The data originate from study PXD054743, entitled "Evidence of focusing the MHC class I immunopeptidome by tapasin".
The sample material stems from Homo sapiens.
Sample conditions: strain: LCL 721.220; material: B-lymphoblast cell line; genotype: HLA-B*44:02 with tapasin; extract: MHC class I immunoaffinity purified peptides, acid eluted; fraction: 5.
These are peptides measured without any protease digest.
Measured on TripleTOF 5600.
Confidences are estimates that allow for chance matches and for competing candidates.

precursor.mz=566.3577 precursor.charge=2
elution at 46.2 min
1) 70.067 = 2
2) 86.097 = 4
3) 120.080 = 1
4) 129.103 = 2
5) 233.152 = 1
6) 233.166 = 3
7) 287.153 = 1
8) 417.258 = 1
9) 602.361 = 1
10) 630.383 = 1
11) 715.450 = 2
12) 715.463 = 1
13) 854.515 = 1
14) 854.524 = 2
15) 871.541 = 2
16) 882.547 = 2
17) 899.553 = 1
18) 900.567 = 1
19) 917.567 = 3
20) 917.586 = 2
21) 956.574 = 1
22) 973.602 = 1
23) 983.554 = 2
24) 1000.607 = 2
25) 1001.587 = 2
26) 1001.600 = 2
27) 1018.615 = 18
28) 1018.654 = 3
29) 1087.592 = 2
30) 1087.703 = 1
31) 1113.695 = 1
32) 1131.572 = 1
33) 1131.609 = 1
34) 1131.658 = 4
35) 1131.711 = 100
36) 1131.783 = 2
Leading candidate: IFRVNLRTL [99%]
Modifications: none
Precursor error: +7.4 ppm
Bond coverage: 6 of 8
Taxon: Homo sapiens
Neutral mass: 1130.701 Da
Order not fixed by the main ion series: V4-N5, L6-R7
Peak labels: 86.097 immonium L/I, 120.080 immonium F, 233.152 y2, 233.166 a2, 417.258 b3, 630.383 b5, 715.450 y6, 854.524 y7-NH3, 871.541 y7, 882.547 b7-NH3, 899.553 b7, 1000.607 b8, 1001.587 y8-NH3, 1018.615 y8